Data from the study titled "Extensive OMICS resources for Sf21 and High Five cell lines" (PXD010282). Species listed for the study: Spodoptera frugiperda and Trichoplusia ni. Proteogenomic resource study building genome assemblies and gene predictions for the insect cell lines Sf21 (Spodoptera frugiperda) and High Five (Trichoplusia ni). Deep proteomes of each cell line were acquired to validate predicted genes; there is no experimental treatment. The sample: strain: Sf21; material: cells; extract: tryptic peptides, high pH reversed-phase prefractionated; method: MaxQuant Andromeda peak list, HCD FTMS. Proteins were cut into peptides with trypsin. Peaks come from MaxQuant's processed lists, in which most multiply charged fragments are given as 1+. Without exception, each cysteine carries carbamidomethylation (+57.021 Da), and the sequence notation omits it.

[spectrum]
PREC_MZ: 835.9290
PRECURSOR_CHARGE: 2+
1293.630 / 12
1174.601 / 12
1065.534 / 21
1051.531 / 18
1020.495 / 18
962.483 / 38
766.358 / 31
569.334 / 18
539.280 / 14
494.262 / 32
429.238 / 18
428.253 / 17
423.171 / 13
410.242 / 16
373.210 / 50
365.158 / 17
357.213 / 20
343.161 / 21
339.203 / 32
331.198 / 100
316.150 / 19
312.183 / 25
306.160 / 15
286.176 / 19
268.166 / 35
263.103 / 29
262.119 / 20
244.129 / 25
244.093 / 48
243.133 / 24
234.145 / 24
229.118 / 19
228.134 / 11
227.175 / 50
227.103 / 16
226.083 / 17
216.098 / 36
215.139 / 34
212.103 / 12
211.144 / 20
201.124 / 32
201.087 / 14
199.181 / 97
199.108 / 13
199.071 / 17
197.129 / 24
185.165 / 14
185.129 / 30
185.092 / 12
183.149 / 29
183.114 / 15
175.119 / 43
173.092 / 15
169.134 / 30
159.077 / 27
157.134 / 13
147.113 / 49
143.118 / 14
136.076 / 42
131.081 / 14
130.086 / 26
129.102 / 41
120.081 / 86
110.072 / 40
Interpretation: LLSDINVM(ox)QFYPSK 0.90
PTMs: oxidation on M8
Elemental formula: C76H119N17O23S
Calculated mass: 1669.8385 Da
Precursor mass error: +2.9 ppm
Matched intensity: 36%
Cleavages seen: 6 of 13
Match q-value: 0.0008
Measured neutral mass: 1669.843 Da
Order taken from the database: S3-D4, I5-F10
Fragment annotation: y1+ at 147.113, y2+ at 234.145, y3+ at 331.198, y4+ at 494.262, b2+ at 227.175, b4+ at 429.238, y1-H2O+ at 129.102, y1-NH3+ at 130.086, y9-CH4SO+ at 1065.534, a2+ at 199.181, int(LSD) at 316.150, int(DIN) at 343.161, int(M(ox)QF) at 423.171, F immonium at 120.081, Y immonium at 136.076